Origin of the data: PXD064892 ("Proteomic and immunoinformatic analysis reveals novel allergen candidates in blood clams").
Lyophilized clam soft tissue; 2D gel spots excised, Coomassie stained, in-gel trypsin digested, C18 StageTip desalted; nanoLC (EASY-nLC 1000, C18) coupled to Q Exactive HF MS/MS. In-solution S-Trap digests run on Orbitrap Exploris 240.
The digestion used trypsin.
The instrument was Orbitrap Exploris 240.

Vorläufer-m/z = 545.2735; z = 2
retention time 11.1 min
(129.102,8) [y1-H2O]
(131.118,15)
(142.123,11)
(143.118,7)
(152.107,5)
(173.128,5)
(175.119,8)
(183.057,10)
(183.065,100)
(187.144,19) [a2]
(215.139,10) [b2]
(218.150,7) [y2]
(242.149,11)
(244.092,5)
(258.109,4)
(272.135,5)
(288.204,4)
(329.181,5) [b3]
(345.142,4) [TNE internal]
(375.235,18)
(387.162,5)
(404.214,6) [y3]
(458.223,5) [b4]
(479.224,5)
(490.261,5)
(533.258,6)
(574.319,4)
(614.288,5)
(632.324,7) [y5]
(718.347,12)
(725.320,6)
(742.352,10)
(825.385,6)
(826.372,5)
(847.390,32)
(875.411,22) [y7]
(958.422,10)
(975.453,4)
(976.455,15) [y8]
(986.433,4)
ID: LTNELDE[+57.0215]AK (prob. 0.70)
Measured neutral mass: 1088.532 Da